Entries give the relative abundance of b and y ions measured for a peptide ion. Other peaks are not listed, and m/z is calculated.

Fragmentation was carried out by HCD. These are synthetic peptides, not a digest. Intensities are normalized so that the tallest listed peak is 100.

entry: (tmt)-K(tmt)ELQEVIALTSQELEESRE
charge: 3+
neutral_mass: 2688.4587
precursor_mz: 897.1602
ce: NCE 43
mz: [148.060, 294.218, 304.162, 358.739, 391.194, 415.281, 479.310, 520.236, 543.832, 587.428, 593.366, 649.279, 649.908, 685.426, 716.471, 741.968, 762.363, 829.555, 891.405, 957.613, 1019.464, 1086.656, 1106.496, 1185.724, 1207.544, 1320.628, 1391.665, 1504.749]
height: [1, 2, 2, 18, 16, 13, 35, 7, 100, 6, 43, 3, 17, 10, 5, 2, 8, 3, 4, 5, 2, 9, 7, 4, 6, 4, 3, 1]
annotation: ["y1", "b1^2", "y2", "b2^2", "y3", "b3^2", "b4^2", "y4", "b5^2", "b1", "b6^2", "y5", "b7^2", "b8^2", "b2", "b9^2", "y6", "b3", "y7", "b4", "y8", "b5", "y9", "b6", "y10", "y11", "y12", "y13"]

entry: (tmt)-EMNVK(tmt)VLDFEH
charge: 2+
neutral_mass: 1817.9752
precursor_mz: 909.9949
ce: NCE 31
mz: [156.077, 285.119, 359.213, 432.188, 490.253, 530.815, 547.215, 580.349, 604.296, 636.891, 660.299, 694.405, 703.365, 730.892, 759.367, 767.939, 832.460, 1060.623, 1116.625, 1159.691, 1215.693, 1272.775, 1387.802, 1460.777, 1534.870, 1663.913]
height: [28, 5, 9, 10, 3, 5, 8, 10, 6, 13, 5, 100, 6, 2, 3, 20, 81, 8, 5, 6, 2, 5, 9, 3, 3, 9]
annotation: ["y1", "y2", "b1", "y3", "b2", "b5^2", "y4", "b6^2", "b3", "b7^2", "y5", "b8^2", "b4", "y10^2", "y6", "b9^2", "b10^2", "b5", "y7", "b6", "y8", "b7", "b8", "y10", "b9", "b10"]

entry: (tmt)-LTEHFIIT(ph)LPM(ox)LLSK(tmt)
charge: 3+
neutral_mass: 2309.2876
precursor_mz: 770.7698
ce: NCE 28
mz: [343.254, 355.705, 376.276, 429.240, 463.308, 467.286, 485.782, 523.828, 542.324, 576.392, 710.403, 836.511, 857.472, 867.959, 933.564, 970.556, 1083.640]
height: [3, 11, 23, 53, 40, 100, 59, 6, 28, 27, 8, 8, 9, 4, 77, 17, 10]
annotation: ["b1", "b4^2", "y1", "b5^2", "y2", "y6^2", "b6^2", "y7^2", "b7^2", "y3", "b4", "y5", "b5", "b12^2", "y6", "b6", "b7"]

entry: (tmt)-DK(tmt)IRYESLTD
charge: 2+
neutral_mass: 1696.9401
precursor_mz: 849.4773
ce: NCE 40
mz: [134.045, 235.092, 345.197, 567.855, 632.377, 675.893, 677.382, 702.455, 732.435, 782.959, 815.539, 883.416, 1263.746, 1353.758]
height: [6, 39, 100, 10, 67, 42, 81, 26, 17, 21, 19, 17, 10, 31]
annotation: ["y1", "y2", "b1", "b5^2", "b6^2", "b7^2", "y9^2", "b2", "b8^2", "b9^2", "b3", "y7", "b6", "y9"]

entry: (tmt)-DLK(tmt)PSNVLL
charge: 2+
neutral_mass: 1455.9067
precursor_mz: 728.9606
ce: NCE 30
mz: [245.186, 345.197, 456.800, 458.281, 500.324, 557.337, 606.871, 642.382, 663.413, 815.539, 999.624, 1112.724]
height: [3, 13, 1, 4, 4, 55, 100, 4, 84, 6, 2, 3]
annotation: ["y2", "b1", "b4^2", "b2", "y7^2", "b6^2", "b7^2", "y6", "b8^2", "b3", "b5", "y8"]

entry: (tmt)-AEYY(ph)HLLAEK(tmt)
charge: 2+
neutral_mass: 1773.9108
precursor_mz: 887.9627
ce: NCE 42
mz: [301.207, 376.276, 430.250, 487.205, 505.318, 576.355, 593.313, 689.440, 802.524, 836.343, 939.582, 973.402, 1086.486, 1199.570, 1270.607]
height: [52, 62, 100, 13, 31, 49, 68, 44, 27, 39, 11, 42, 13, 8, 4]
annotation: ["b1", "y1", "b2", "b5^2", "y2", "y3", "b3", "y4", "y5", "b4", "y6", "b5", "b6", "b7", "b8"]